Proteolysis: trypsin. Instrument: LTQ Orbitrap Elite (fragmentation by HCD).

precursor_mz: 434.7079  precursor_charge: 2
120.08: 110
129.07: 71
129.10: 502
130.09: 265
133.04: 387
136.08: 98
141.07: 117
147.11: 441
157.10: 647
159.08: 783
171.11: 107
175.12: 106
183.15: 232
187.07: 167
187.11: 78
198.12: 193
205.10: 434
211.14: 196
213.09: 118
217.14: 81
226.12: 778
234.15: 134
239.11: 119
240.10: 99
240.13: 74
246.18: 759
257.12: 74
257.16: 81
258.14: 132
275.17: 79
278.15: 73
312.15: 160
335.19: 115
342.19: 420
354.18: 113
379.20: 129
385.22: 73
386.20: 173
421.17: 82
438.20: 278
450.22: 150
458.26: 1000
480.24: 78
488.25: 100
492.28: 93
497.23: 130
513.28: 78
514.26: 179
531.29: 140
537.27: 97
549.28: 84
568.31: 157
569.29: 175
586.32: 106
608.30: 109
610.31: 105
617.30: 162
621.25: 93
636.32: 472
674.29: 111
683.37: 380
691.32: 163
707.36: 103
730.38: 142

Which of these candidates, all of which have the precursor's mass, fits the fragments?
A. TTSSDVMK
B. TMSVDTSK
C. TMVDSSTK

The answer is B.

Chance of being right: 95%
Annotated peaks: y1-18 129.10 | y6 636.32 | y1 147.11 | a2 205.10 | y1-17 130.09 | y4 450.22 | y2 234.15 | y3 335.19 | y5 549.28